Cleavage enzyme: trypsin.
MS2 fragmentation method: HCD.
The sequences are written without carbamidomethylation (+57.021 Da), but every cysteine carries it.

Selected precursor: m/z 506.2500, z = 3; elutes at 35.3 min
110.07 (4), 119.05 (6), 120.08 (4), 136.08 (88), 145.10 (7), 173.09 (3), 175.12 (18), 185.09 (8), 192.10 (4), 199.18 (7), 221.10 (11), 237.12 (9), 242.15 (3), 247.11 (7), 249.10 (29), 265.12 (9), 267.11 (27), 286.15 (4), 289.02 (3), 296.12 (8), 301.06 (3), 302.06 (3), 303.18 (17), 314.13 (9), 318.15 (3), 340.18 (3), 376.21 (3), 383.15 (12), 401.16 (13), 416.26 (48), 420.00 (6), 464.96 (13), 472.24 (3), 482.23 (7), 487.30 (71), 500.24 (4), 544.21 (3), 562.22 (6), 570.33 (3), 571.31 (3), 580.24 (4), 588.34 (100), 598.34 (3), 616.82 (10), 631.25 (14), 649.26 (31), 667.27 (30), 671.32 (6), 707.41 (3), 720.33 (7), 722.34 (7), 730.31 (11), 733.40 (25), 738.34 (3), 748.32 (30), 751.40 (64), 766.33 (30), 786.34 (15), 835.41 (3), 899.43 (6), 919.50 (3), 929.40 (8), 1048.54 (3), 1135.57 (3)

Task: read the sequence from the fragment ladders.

The 3+ precursor ion, m/z 506.2500, has neutral mass 1515.728 Da.

y-ion series, C-terminus onward, starting at 19.018 (water plus a proton):
y1 175.12: +156.10 = R
y2 303.18: +128.06 = Q
y3 416.26: +113.08 = L/I
y4 487.30: +71.04 = A
y5 588.34: +101.04 = T
y6 751.40: +163.06 = Y
Last y ion to whole peptide (MH+): 765.34 = a stretch that the mass alone does not identify

b series | from N-terminus | start H+ (1.007):
b2 267.11: +266.10 = a gap, perhaps E + H
b? 580.24: +313.13 = a stretch that the mass alone does not identify
b? 667.27: +87.03 = S
b? 766.33: +99.06 = V
b? 929.40: +163.07 = Y

These steps get as far as {266.10}{313.13}SVYTALQR, leaving the gaps open. I and L are not distinguished.

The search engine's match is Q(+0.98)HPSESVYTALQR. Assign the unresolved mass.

266.10: Q(+0.98)H, 266.102 by calculation
313.13: PSE, 313.127 by calculation
Peptide mass: 1515.732 Da (calculated).

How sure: near certain
Assigned peaks: immonium H at 110.07; immonium Y at 136.08; internal-TA-CO at 145.10; internal-TA at 173.09; y1 at 175.12; internal-PS at 185.09; internal-YT-CO at 237.12; internal-LQ at 242.15; internal-YT-H2O at 247.11; b2-H2O at 249.10; internal-YT at 265.12; b2 at 267.11; y2-NH3 at 286.15; internal-PSE-H2O at 296.12; y2 at 303.18; internal-PSE at 314.13; y6^2+ at 376.21; internal-PSES at 401.16; y3 at 416.26; y4 at 487.30; b5-H2O at 562.22; y5-H2O at 570.33; y5-NH3 at 571.31; b5 at 580.24; y5 at 588.34; y11-H2O^2+ at 616.82; b6-H2O at 649.26; b6 at 667.27; y6-H2O at 733.40; a7 at 738.34; b7-H2O at 748.32; y6 at 751.40; b7 at 766.33; y8-H2O at 919.50; b8 at 929.40; y9-H2O at 1048.54; y10-H2O at 1135.57